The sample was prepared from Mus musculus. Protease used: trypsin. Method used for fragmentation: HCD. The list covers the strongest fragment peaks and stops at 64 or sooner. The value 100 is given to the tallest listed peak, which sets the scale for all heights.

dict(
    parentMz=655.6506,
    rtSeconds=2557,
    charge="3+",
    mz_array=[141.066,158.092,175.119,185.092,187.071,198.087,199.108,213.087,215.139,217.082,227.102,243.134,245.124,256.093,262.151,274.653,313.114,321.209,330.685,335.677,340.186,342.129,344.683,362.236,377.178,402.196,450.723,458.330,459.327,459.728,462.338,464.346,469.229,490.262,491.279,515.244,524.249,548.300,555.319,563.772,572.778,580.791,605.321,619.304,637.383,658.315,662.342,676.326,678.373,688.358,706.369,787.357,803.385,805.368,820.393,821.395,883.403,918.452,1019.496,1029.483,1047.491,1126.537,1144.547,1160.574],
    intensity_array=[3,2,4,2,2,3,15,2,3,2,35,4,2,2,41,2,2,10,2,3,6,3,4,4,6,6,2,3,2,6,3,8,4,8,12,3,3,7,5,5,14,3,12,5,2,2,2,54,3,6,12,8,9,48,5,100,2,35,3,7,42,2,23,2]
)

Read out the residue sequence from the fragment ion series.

From precursor m/z 655.6506 and charge 3+, the neutral mass comes to 1963.930 Da.

y ladder from the C-terminus, baseline water + proton = 19.018:
y1 175.119: +156.101 = R
y2 262.151: +87.032 = S
y3 377.178: +115.027 = D
y4 490.262: +113.084 = L/I
y5 619.304: +129.042 = E
y6 676.326: +57.022 = G
y7 805.368: +129.042 = E
y(n) 1144.547: +339.179 = residues left unassigned
Remaining mass between the last y ion and MH+: 820.39 = residues left unassigned

In the b series, reading runs from the N-terminus and begins at a proton (1.007):
b1 362.236: +361.229 = G with the terminal +304.21
b2 491.279: +129.043 = E
b3 548.300: +57.021 = G
b4 605.321: +57.021 = G
b5 706.369: +101.048 = T
b6 821.395: +115.026 = D
b7 918.452: +97.057 = P
b8 1047.491: +129.039 = E
b9 1160.574: +113.083 = L/I

The sequence assigned to this spectrum is [TMTpro]-GEGGTDPELEGELDSR, and its computed mass is 1963.930 Da. The mass differences alone cannot distinguish L from I.

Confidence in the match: 0.99
Peak assignments: 175.119 [y_1] | 262.151 [y_2] | 377.178 [y_3] | 490.262 [y_4] | 619.304 [y_5] | 676.326 [y_6] | 805.368 [y_7] | 459.728 [y_8²⁺] | 524.249 [y_9²⁺] | 1144.547 [y_10] | 572.778 [y_10²⁺] | 362.236 [b_1] | 491.279 [b_2] | 548.300 [b_3] | 605.321 [b_4] | 706.369 [b_5] | 821.395 [b_6] | 918.452 [b_7] | 1047.491 [b_8] | 1160.574 [b_9] | 158.092 [y_1-NH3] | 245.124 [y_2-NH3] | 658.315 [y_6-H2O] | 787.357 [y_7-H2O] | 450.723 [y_8-H2O²⁺] | 515.244 [y_9-H2O²⁺] | 1126.537 [y_10-H2O] | 563.772 [y_10-H2O²⁺] | 688.358 [b_5-H2O] | 803.385 [b_6-H2O] | 1029.483 [b_8-H2O] | 678.373 [a_5] | 1019.496 [a_8] | 185.092 [internal-DP-CO] | 187.071 [internal-EG] | 199.108 [internal-PE-CO] | 213.087 [internal-DP] | 215.139 [internal-EL-CO] | 217.082 [internal-TD] | 227.102 [internal-PE] | 243.134 [internal-EL] | 340.186 [internal-PEL] | 342.129 [internal-DPE] | 469.229 [internal-PELE]